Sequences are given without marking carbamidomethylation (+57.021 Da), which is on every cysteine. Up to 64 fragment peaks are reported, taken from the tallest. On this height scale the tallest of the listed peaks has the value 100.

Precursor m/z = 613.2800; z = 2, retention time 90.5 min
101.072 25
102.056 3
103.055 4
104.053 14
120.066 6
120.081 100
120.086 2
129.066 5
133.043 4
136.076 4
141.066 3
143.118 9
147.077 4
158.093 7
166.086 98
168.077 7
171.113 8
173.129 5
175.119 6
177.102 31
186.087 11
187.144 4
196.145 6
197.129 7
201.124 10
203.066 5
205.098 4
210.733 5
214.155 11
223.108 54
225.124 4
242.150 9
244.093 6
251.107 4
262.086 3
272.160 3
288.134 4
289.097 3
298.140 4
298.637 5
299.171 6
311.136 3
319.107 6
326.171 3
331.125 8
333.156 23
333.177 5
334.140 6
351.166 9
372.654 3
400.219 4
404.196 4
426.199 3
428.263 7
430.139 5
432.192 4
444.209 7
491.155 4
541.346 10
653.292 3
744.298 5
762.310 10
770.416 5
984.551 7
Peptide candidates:
  LSDQCTGLQGF	confident
Mods: only the fixed ones
Formula: C51H80N14O19S
Calculated mass: 1224.5445 Da
Share of listed intensity explained: 72%
Bond coverage: 6 of 10
Protein: Tubulin alpha-4A chain (TUBA4A, P68366)
Protein positions: 125-135
Peptide ends: one end was not made by the enzyme
Residues the ladder does not order: L1-S2, D3-Q4, C5-G7
Fragment annotation:
166.086: y1
223.108: y2
351.166: y3
201.124: b2
444.209: b4
762.310: b7
205.098: y2-18
333.156: y3-18
334.140: y3-17
298.140: b3-18
426.199: b4-18
744.298: b7-18
173.129: a2
143.118: int GL-28
158.093: int QG-28
171.113: int GL
186.087: int QG
203.066: int SD
214.155: int LQ-28
242.150: int LQ
244.093: int DQ
262.086: int CT
272.160: int TGL
289.097: int QC
299.171: int GLQ
319.107: int CTG
331.125: int SDQ
400.219: int TGLQ
432.192: int CTGL
491.155: int SDQC
101.072: imm. Q
120.081: imm. F
133.043: imm. C(cam)

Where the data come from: Organism: Homo sapiens. Experimental condition: material: brain microvessels; extract: tryptic peptides (FASP). Protein digestion was performed with trypsin. Run on Q Exactive HF, fragmented with HCD.